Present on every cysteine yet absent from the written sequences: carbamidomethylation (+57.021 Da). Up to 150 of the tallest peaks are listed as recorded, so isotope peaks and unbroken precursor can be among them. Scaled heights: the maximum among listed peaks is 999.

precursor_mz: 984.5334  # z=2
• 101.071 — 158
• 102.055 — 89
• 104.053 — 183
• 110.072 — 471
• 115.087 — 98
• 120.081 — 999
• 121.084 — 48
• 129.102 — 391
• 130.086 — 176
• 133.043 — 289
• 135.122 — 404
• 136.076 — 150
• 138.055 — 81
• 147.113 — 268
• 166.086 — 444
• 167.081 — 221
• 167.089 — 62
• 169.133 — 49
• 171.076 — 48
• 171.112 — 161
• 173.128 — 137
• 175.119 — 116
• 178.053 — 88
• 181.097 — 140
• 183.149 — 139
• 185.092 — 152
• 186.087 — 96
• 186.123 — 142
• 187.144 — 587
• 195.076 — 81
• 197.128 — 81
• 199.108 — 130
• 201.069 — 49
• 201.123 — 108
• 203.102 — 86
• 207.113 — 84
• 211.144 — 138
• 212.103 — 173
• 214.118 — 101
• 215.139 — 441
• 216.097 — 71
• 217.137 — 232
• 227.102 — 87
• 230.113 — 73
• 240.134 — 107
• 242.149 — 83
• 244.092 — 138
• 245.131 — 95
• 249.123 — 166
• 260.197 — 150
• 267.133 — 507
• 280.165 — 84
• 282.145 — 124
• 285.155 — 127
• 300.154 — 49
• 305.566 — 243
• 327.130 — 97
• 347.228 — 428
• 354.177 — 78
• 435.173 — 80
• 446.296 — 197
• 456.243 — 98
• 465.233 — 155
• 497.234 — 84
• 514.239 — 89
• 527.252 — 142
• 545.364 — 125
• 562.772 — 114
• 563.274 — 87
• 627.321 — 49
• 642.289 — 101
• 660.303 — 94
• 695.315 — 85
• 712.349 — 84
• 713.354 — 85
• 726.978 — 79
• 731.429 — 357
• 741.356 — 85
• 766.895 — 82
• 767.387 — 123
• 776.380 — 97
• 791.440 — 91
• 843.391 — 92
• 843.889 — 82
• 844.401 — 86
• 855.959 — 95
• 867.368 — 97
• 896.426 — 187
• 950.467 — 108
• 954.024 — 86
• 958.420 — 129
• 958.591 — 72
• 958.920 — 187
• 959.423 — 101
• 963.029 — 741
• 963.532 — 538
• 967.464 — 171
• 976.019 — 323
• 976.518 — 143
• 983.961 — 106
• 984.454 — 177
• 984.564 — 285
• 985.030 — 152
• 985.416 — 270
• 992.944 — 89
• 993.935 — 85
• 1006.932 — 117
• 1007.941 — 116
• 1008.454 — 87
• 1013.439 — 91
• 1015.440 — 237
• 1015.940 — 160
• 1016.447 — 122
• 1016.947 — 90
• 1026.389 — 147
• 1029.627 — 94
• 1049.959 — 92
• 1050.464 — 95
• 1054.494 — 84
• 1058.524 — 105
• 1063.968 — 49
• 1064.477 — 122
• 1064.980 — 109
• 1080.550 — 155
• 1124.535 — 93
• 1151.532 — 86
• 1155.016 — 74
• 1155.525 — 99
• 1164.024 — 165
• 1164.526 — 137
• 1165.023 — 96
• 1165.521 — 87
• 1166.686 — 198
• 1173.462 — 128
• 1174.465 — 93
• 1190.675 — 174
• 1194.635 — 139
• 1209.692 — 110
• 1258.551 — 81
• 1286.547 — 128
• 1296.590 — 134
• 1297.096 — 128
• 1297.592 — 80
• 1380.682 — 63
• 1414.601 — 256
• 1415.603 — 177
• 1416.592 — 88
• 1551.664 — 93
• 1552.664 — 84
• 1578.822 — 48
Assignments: y1 +K at 147.113, y2 +I at 260.197, y3 +S at 347.228, y4 +V at 446.296, y5 +V at 545.364, y7 +GE at 731.429, y11 at 1209.692, b2 +TL at 215.139, b7 at 660.303, b9 +VH at 896.426, b10 +A at 967.464, b11 +L at 1080.550, b14^2+ +R[Deamidated]GE at 712.349, y1-H2O at 129.102, y1-NH3 at 130.086, b2-H2O at 197.128, b7-H2O at 642.289, b8-H2O at 741.356, a2 at 187.144, parent-NH3^2+ at 976.019, int LEG-H2O at 282.145, int LEG at 300.154, E immonium at 102.055, M immonium at 104.053, H immonium at 110.072, parent-NH3^2+ M+1 at 976.518
Likeliest peptide: TLEGMGAVHALR[Deamidated]GEVVSIK
Estimated probability: 90%
Chemical formula: C85H146N24O27S | Explained intensity: 24% | Backbone bonds with an ion: 12 of 18 | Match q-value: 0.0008 | From protein: Titin (Ttn, A2ASS6) | Location: 32819-32837 | Organism: Mus musculus | Residues the ladder does not order: T1-L2, E3-A7, G13-E14

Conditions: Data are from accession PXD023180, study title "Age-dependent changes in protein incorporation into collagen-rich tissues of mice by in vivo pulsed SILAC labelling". The biological source of the sample is Mus musculus. Sample details: treatment: pulsed SILAC heavy lysine diet. For digestion, trypsin was used. Frag. method: HCD.